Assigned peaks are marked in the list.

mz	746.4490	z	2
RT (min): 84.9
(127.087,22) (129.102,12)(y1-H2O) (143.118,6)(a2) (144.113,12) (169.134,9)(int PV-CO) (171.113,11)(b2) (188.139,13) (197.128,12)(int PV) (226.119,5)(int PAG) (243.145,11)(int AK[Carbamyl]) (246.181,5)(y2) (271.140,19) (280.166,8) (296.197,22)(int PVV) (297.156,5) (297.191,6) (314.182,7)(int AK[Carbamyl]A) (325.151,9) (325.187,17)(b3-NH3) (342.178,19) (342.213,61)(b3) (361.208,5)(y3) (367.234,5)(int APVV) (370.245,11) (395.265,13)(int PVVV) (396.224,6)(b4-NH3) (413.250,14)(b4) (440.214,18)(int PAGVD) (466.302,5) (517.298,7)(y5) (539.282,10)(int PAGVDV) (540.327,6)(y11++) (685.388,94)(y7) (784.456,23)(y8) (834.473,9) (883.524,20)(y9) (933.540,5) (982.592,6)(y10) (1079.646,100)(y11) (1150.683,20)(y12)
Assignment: VAK[Carbamyl]APVVVPAGVDVK (prob. 90%)
Monoisotopic mass: 1490.8821 Da
Error: +0.9 ppm
Bond coverage: 10 of 14

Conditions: The proteins underwent trypsin digestion. Data were collected with HCD fragmentation on Q Exactive HF.